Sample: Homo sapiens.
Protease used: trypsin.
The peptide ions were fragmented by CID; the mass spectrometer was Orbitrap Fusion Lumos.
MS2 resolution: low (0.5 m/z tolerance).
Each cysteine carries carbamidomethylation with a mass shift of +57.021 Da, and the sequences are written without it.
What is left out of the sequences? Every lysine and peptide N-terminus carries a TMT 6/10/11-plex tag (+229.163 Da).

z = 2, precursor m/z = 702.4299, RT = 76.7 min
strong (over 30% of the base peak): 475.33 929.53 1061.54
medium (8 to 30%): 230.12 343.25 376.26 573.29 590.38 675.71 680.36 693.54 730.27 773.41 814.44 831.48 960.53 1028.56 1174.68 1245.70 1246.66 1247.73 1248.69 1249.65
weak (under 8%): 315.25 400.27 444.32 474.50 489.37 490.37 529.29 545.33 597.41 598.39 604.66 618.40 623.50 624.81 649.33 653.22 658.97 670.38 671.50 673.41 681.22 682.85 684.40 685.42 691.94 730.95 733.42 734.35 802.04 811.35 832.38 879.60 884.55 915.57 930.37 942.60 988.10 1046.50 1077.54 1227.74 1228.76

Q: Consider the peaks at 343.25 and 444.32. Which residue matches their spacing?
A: Gap: 101.07 | Match: threonine (T) | Residue mass: 101.05

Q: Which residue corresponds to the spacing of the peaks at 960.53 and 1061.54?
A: The residue matching the gap of 101.01 is threonine (T), residue mass 101.05.

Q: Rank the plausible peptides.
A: LTEQLDVK 99%

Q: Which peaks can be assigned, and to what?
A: a1 (315.25); b1 (343.25); y1 (376.26); b2 (444.32); y2 (475.33); a3 (545.33); b3 (573.29); y3 (590.38); a4 (673.41); b4-NH3 (684.40); p-H2O^2 (693.54); b5 (814.44); y5 (831.48); y5 iso1 (832.38); b6 (929.53); b6 iso1 (930.37); y6-H2O (942.60); y6 (960.53); b7 (1028.56); y7 (1061.54)

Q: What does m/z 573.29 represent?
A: The identity of the m/z 573.29 peak is b3: the first 3 residues (LTE), charge 1+.

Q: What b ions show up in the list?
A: b1, b2, b3, b5, b6 and b7.

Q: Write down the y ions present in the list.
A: y1, y2, y3, y5, y6 and y7.